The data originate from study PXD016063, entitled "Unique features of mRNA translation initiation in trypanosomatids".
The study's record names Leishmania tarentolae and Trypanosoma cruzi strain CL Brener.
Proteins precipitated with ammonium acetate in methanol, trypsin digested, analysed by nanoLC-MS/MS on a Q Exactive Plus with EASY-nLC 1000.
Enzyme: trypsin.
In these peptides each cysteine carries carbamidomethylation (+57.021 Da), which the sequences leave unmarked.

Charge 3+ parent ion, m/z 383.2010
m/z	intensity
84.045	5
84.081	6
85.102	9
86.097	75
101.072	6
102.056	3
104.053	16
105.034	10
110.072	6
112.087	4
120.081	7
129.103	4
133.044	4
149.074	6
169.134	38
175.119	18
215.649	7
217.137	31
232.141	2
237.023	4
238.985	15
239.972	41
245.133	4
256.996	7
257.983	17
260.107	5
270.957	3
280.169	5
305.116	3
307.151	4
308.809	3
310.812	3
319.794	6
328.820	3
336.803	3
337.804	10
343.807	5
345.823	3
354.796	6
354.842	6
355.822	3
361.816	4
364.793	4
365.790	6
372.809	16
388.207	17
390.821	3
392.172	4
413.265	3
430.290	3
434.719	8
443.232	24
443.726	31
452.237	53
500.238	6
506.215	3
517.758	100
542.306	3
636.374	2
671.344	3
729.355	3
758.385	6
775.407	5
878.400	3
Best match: IMQSEEVRR (firm)
PTMs: none; Precursor mass error: -0.3 ppm; Share of listed intensity explained: 59%; Cleavages seen: 6 of 8; Order not shown by the fragments: S4-E5, V7-R8
Identified fragments: 517.758 -> y8^2+; 86.097 -> imm(L/I); 452.237 -> y7^2+; 443.726 -> y7-NH3^2+; 217.137 -> a2; 443.232 -> y7-H2O^2+; 175.119 -> y1; 388.207 -> y6^2+; 104.053 -> imm(M); 215.649 -> y3^2+; 758.385 -> y6-NH3; 101.072 -> imm(Q); 280.169 -> y4^2+; 775.407 -> y6; 260.107 -> int MQ; 84.045 -> imm(E-H2O); 112.087 -> imm(R-NH3); 245.133 -> b2; 542.306 -> y4-NH3; 102.056 -> imm(E); 430.290 -> y3; 413.265 -> y3-NH3; 671.344 -> y5-NH3